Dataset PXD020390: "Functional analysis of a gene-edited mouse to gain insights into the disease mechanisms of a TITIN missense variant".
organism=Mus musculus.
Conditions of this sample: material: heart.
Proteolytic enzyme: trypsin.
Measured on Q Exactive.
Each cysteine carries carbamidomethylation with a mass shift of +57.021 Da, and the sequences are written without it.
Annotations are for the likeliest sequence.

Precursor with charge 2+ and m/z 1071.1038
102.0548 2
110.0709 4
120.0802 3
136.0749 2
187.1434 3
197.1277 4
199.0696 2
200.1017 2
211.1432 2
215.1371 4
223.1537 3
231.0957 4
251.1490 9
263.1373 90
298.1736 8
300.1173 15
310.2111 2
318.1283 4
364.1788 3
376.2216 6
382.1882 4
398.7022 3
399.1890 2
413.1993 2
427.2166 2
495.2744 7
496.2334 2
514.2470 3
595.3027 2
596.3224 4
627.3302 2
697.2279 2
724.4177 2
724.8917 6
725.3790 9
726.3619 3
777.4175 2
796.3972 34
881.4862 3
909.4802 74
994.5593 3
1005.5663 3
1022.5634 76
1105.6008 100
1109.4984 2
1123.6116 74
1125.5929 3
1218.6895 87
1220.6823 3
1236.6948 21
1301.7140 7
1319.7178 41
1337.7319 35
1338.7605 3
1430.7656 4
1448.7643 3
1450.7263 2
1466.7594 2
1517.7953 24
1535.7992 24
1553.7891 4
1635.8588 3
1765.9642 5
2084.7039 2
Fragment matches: {"263.1373": "y2", "376.2216": "y3", "251.1490": "b2", "382.1882": "b3", "495.2744": "b4", "596.3224": "b5", "796.3972": "b7", "909.4802": "b8", "1022.5634": "b9", "1123.6116": "b10", "1236.6948": "b11", "1337.7319": "b12", "777.4175": "b14 2+", "1765.9642": "b16", "364.1788": "b3-H2O", "1105.6008": "b10-H2O", "1218.6895": "b11-H2O", "1448.7643": "b13-H2O", "724.8917": "b13-H2O 2+", "1535.7992": "b14-H2O", "223.1537": "a2", "881.4862": "a8", "187.1434": "int. IT-CO", "197.1277": "int. IT-H2O", "211.1432": "int. IP", "215.1371": "int. IT", "231.0957": "int. TE", "300.1173": "int. TES-H2O", "318.1283": "int. TES", "102.0548": "E immonium", "110.0709": "H immonium", "120.0802": "F immonium"}
Top hit: HLMITEALLTLTESVIIPF
Confidence: near certain
Alternatives: n/a
Modified residues: none | Theoretical neutral mass: 2140.1854 Da | Share of listed intensity explained: 82% | Backbone bonds with an ion: 13 of 18 | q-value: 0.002 | Protein's organism: Mus musculus | Peptide ends: one end was not made by the enzyme | Order taken from the database: H1-L2, E6-A7, E13-S14, V15-I16, P18-F19